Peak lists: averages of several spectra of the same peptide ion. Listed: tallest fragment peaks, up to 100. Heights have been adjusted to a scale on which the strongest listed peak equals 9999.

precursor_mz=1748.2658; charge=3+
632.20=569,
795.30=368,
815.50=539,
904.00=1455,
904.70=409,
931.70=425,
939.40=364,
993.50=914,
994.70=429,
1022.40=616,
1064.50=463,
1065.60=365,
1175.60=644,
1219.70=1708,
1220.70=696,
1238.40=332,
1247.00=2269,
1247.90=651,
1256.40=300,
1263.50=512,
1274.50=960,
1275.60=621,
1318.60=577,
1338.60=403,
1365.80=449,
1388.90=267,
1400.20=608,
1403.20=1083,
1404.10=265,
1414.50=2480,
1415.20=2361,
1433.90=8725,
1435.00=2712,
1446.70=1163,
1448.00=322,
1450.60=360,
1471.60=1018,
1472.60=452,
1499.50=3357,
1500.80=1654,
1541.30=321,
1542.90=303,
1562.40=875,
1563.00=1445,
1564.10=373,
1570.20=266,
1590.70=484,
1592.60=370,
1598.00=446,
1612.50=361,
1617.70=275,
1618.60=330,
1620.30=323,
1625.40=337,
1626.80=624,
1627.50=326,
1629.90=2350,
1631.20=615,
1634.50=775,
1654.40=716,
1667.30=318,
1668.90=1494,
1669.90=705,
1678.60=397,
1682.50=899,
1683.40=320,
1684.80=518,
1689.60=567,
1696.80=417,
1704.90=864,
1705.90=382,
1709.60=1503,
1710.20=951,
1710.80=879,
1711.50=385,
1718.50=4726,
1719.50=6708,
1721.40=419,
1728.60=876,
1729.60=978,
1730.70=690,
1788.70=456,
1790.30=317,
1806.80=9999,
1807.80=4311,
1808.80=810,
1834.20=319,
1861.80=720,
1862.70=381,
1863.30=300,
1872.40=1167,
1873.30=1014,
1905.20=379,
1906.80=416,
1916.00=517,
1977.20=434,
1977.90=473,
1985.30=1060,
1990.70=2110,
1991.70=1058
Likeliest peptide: Q[Gln->pyro-Glu]EDIAAFADYRPTEVTSLKPQAPPPVPPPVAAVPPIPQPLAPTPSAAPAGPK
Confidence in the match: 90%
Mods: cyclisation to pyroglutamate on Q1
Protein: Dihydrolipoyllysine-residue acetyltransferase component of pyruvate dehydrogenase complex, mitochondrial (Dlat, P08461)
Position in protein: 287-338
Species: Rattus norvegicus
Residues whose order the peaks leave open: Q1-D3, I4-D9, Y10-R11, P12-E14, T16-L18, P20-A22, P23-V26, P27-V33, P34-I36, P37-Q38, P39-L40, P42-T43, P44-K52
Fragment matches: 795.30 = y9, 904.00 = y19++, 993.50 = y11, 1064.50 = y12, 1065.60 = y12 M+1, 1219.70 = y26++, 1263.50 = b11, 1274.50 = y14, 1275.60 = y14 M+1, 1403.20 = b26++, 1414.50 = y30++, 1433.90 = y43+++, 1499.50 = y16, 1563.00 = y33++, 1590.70 = b14, 1626.80 = y34++, 1629.90 = y49+++, 1689.60 = b15, 1709.60 = y18 or b33-H2O++, 1718.50 = b33++, 1806.80 = y19, 1807.80 = y19 M+1, 1872.40 = b36++, 1985.30 = b38++, 1990.70 = b18 or y41++

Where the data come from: Taxon: Rattus norvegicus. Precursors were fragmented using CID. Fragment m/z values are accurate only to about 0.5.